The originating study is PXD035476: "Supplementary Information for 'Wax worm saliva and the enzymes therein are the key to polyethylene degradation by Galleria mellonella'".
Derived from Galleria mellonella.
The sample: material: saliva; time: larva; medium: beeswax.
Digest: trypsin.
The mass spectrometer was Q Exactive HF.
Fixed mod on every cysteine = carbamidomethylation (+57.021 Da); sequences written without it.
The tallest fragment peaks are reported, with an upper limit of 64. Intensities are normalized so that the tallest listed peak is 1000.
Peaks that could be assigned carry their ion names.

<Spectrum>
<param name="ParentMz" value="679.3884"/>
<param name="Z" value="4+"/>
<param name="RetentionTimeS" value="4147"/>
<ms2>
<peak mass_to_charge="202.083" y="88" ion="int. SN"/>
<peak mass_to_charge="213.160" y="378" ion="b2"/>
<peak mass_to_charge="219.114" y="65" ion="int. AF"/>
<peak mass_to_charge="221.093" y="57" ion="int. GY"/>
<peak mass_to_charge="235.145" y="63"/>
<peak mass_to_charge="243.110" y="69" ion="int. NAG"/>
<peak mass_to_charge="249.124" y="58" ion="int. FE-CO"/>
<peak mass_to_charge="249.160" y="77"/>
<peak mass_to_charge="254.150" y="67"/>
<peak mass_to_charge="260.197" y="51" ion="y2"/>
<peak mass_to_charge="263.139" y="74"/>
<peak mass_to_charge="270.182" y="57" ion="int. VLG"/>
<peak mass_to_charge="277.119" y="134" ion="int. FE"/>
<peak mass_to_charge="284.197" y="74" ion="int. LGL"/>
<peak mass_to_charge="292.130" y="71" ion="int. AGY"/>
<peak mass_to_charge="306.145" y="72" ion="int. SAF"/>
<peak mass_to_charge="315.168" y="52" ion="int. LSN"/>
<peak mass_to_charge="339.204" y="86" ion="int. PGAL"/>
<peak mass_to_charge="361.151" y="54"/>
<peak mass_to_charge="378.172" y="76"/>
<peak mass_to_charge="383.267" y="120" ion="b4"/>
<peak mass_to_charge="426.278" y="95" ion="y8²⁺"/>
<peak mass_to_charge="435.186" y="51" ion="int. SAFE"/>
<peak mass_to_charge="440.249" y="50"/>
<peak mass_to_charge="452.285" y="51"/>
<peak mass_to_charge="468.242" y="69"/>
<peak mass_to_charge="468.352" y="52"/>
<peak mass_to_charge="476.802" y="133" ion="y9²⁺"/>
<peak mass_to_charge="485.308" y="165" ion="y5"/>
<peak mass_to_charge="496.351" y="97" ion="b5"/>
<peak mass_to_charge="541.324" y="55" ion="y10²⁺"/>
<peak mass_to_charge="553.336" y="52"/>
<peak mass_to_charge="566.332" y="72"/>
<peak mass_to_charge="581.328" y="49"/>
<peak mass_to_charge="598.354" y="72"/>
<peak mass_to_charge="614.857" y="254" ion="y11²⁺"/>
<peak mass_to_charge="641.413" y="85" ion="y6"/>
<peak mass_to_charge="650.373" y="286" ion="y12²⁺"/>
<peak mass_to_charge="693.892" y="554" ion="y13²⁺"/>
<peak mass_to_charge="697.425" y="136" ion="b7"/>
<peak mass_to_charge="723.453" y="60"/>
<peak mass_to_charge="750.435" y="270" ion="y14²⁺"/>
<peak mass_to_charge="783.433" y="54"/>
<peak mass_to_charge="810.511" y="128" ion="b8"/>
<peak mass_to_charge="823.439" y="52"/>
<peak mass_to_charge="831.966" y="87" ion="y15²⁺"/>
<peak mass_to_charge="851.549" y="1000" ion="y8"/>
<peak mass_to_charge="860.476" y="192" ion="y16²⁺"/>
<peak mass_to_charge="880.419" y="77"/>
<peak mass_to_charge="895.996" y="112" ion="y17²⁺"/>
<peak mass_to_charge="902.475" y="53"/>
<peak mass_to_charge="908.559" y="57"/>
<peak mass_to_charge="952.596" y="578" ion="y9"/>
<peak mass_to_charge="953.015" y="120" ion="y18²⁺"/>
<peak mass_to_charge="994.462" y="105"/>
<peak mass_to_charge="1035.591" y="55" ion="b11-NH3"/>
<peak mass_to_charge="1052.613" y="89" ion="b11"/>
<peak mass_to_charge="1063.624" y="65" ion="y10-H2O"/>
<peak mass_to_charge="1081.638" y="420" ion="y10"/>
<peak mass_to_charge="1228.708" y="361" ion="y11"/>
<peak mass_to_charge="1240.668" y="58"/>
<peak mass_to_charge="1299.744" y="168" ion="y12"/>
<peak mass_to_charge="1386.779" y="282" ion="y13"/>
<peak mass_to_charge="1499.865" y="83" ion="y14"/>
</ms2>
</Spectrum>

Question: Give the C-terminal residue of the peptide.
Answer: Lysine [K].

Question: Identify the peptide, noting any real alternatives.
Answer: IVLGLSNINAGYLSAFETPLRPGALK [very high]

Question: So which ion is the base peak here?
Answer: Assignment for m/z 851.549: y8, i.e. the last 8 residues (PLRPGALK), charge 1+.

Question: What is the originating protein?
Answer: Apolipophorin (Q68YP1), residues 1341 to 1366 (shared; other genes: 1).

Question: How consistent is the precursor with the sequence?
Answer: m/z calculated: 679.3864. Resulting error: +2.9 ppm.